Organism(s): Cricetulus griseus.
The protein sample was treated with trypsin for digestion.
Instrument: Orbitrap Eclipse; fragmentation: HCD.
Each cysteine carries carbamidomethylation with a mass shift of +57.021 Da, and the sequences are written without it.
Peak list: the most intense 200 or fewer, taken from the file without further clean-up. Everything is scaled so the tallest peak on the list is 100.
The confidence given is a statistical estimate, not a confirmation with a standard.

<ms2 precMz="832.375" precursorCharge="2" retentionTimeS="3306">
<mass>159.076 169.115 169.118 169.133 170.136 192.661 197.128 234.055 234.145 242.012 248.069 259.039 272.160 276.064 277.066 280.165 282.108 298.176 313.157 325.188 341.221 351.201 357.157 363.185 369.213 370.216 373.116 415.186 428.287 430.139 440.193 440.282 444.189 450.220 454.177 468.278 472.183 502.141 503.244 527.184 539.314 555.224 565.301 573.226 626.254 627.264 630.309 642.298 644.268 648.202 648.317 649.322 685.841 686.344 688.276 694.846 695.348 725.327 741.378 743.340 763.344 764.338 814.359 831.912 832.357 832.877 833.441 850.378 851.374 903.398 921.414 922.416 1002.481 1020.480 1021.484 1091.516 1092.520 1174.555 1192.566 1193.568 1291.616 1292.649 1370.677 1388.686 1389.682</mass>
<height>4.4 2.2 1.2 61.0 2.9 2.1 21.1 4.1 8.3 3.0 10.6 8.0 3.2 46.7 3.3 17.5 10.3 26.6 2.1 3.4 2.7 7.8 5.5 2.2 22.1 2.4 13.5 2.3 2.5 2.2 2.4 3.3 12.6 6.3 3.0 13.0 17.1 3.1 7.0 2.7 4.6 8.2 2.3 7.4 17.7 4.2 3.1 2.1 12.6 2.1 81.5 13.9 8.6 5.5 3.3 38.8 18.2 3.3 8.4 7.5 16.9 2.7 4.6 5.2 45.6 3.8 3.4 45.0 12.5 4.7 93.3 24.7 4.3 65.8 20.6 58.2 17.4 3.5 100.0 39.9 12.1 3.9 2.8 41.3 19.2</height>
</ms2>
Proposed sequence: DCPVTAVASDPTSESK [very strong]
Modified residues: only the fixed ones
Formula: C67H110N18O29S
Calculated mass: 1662.7407 Da
Intensity explained: 85%
Protein: Holocytochrome c-type synthase (LOC100763541, G3IDF9)
Position in protein: 38-53
Species: Cricetulus griseus
Observed mass: 1662.735 Da
Stretches of unproven order: D1-C2, P11-T12, S15-K16
Labelled peaks:
internal-AS	159.076
internal-PV-28	169.133
internal-PV-28+i	170.136
internal-PV	197.128
y2	234.145
a2	248.069
internal-VTA	272.160
b2	276.064
b2+i	277.066
internal-PVT-18	280.165
internal-PVT	298.176
internal-CPV	357.157
y3	363.185
internal-PVTA	369.213
internal-PVTA+i	370.216
b3	373.116
a4	444.189
y4	450.220
b4-18	454.177
internal-PVTAV	468.278
b4	472.183
internal-PVTAVA	539.314
b5-18	555.224
b5	573.226
b6-18	626.254
y6-18	630.309
b6	644.268
y6	648.317
y6+i	649.322
y14-18^2	685.841
y14-18^2+i	686.344
y14^2	694.846
y14^2+i	695.348
b7-18	725.327
b7	743.340
y7	763.344
y8	850.378
y9-18	903.398
y9	921.414
y9+i	922.416
y10	1020.480
y10+i	1021.484
y11	1091.516
y11+i	1092.520
y12-18	1174.555
y12	1192.566
y12+i	1193.568
y14-18	1370.677
y14	1388.686
y14+i	1389.682